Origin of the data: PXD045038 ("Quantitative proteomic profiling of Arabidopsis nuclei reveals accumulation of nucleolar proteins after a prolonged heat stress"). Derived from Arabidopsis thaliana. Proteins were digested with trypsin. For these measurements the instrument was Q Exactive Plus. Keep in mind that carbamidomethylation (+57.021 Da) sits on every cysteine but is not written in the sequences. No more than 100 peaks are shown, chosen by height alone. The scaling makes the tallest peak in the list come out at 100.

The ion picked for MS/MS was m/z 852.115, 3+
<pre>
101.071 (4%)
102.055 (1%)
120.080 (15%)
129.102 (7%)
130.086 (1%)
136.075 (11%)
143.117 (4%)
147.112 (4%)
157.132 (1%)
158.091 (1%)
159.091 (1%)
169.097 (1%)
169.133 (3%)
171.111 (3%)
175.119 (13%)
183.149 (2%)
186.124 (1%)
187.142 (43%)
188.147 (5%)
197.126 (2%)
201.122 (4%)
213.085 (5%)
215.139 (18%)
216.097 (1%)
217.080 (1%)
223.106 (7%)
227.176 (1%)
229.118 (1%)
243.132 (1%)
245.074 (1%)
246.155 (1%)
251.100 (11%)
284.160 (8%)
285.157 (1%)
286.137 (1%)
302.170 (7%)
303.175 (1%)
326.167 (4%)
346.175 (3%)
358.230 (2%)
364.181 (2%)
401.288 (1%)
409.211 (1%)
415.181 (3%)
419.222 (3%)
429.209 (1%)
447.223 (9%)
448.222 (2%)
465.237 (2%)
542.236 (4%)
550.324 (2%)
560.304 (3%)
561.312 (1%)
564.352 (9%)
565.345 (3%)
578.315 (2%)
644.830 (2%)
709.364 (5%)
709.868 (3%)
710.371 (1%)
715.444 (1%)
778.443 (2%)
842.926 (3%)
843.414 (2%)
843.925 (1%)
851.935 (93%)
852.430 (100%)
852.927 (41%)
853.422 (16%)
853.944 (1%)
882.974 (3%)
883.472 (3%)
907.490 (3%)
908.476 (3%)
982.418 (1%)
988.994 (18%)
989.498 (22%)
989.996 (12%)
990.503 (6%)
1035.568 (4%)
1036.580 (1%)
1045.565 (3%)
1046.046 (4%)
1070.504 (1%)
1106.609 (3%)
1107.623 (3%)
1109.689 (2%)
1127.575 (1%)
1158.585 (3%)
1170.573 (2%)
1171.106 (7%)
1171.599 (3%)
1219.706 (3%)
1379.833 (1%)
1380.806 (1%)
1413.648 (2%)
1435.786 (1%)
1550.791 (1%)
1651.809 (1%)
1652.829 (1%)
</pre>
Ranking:
* TLSYLPDLTDSELAKEVDYLIR 0.99
Molecular formula: C115H184N26O39 | Share of listed intensity explained: 40% | Observed mass: 2553.323 Da | Peptide ends: one end was not made by the enzyme | Residues the ladder does not order: T1-L2, P6-D7, L8-T9, S11-E12, V17-D18
Peak identities: y1+ = 175.12, y3+ = 401.29, y4+ = 564.35, y6+ = 778.44, y7+ = 907.49, y8+ = 1035.57, y9+ = 1106.61, y10+ = 1219.71, y12+ = 1435.79, y13+ = 1550.79, y15++ = 882.97, y17++ = 988.99, y18++ = 1045.57, b2+ = 215.14, b3+ = 302.17, b4+ = 465.24, b5+ = 578.32, y1-NH3+ = 158.09, b2-H2O+ = 197.13, b3-H2O+ = 284.16, b4-H2O+ = 447.22, b5-H2O+ = 560.30, a2+ = 187.14, a5+ = 550.32, int(LS) = 201.12, int(PD) = 213.09, int(TD) = 217.08, int(SY-CO) = 223.11, int(LI) = 227.18, int(DL) = 229.12, int(EL) = 243.13, int(SY) = 251.10, imm(E) = 102.06, imm(Y) = 136.08, a2+ 13C = 188.15, b3+ 13C = 303.18, b4-H2O+ 13C = 448.22, b5-H2O+ 13C = 561.31, y15++ 13C = 883.47, y17++ 13C = 989.50, y17++ 13C2 = 990.00, y17++ 13C3 = 990.50, y8+ 13C = 1036.58